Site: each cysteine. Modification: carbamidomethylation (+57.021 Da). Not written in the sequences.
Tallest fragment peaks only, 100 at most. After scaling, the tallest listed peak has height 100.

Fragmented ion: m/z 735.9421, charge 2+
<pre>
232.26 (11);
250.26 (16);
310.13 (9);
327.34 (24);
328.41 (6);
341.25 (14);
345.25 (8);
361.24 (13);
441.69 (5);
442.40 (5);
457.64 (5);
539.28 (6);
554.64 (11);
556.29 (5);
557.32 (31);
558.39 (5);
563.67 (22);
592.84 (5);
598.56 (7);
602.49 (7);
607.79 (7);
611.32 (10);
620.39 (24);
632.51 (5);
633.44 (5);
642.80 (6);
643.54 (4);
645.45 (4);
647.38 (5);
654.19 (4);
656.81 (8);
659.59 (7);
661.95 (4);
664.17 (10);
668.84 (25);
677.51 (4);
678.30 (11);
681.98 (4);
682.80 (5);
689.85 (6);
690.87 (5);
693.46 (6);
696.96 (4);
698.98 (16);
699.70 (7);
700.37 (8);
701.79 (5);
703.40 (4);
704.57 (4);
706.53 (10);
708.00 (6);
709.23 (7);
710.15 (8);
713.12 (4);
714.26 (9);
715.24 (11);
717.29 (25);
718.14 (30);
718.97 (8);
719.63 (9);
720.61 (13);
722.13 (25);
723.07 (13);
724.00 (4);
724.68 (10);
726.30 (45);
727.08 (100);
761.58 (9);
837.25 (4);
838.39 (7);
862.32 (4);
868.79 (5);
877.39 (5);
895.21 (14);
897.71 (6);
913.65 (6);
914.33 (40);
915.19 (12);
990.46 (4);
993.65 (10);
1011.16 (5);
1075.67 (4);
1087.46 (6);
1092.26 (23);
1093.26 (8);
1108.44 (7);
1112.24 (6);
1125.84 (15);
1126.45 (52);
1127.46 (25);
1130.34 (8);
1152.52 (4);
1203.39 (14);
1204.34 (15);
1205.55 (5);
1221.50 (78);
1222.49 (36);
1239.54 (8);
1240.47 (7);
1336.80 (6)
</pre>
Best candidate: K(+6)PLPDHVSIVEPK(+6) - almost certain
PTMs: a heavy SILAC label on K1 and a heavy SILAC label on K13
Molecular formula: C55[13C]12H111N17O19
Precursor mass error: +3.5 ppm
Matched intensity: 45%
Cleavages seen: 7 of 12
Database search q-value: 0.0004
Source protein: Small ribosomal subunit protein uS3 (Rps3, P62908)
Protein's organism: Mus musculus
Order not shown by the fragments: P4-D5, H6-V7, S8-I9, V10-E11, P12-K13
What each peak is: 250.26 is y2 | 345.25 is b3 | 457.64 is y8²⁺ | 539.28 is b5-H2O | 557.32 is b5 | 558.39 is b5 13C | 563.67 is y10²⁺ | 611.32 is b11²⁺ or y11-H2O²⁺ | 620.39 is y11²⁺ | 668.84 is y12²⁺ | 678.30 is y6 | 727.08 is parent-H2O²⁺ | 862.32 is b8-H2O | 914.33 is y8 | 915.19 is y8 13C | 993.65 is b9 | 1108.44 is y10-H2O | 1126.45 is y10 | 1127.46 is y10 13C | 1203.39 is b11-H2O | 1221.50 is b11 | 1222.49 is b11 13C | 1239.54 is y11 | 1240.47 is y11 13C

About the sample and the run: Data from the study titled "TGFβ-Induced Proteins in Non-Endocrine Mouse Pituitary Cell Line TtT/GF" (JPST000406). Organism(s): Mus musculus. Sample details: strain: TtT/GF; material: cultured cells; silac mix: vehicle (light) and SB431542 TGFβ receptor I inhibitor (heavy); fraction: fraction 15. The proteins underwent trypsin digestion. Instrument = LTQ Orbitrap. Low-resolution MS/MS; allow 0.5 m/z on fragment masses.